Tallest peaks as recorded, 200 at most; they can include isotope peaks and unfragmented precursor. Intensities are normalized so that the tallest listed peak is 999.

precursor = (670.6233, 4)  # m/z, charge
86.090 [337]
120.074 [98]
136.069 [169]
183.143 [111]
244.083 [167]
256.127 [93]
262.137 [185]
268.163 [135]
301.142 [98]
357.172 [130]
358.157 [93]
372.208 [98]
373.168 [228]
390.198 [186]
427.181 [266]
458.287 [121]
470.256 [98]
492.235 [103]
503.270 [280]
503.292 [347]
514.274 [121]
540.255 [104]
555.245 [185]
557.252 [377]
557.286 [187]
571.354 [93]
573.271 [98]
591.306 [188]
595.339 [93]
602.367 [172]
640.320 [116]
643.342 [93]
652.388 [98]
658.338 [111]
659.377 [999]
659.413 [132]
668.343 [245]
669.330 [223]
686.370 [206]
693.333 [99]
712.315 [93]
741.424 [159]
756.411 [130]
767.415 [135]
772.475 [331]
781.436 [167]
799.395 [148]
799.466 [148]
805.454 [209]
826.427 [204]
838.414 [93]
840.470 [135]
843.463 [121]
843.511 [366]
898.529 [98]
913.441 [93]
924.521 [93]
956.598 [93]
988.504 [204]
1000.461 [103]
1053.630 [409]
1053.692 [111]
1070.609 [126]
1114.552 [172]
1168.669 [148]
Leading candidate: ESLDQIIVATPGLSSDPIALGVLQDK, high, 90%
Modified residues: none; Theoretical neutral mass: 2678.4378 Da; Bonds covered: 11 of 25; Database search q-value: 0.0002; Source protein: Ubiquitin-like protein 7 (UBL7, Q96S82); Location: 138-163; Organism: Homo sapiens; Order taken from the database: E1-T10, P11-S15, D25-K26
Annotated peaks: 659.377 = y6; 1053.630 = y10; 843.511 = y8; 503.292 = y4; 772.475 = y7; 427.181 = b4-H2O; 668.343 = b6-H2O; 373.168 = y3-NH3; 805.454 = y16^2; 390.198 = y3; 262.137 = y2; 555.245 = b5-H2O; 602.367 = y5; 1168.669 = y11; 956.598 = y9

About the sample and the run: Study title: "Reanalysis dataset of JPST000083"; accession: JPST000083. Organism: Homo sapiens. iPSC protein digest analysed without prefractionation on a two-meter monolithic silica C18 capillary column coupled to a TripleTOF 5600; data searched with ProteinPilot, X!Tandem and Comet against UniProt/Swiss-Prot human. Recorded for this sample: strain: 414C2 induced pluripotent stem cell line; material: cells. The digest was prepared with trypsin. Measurements were performed with TripleTOF 5600 as the instrument.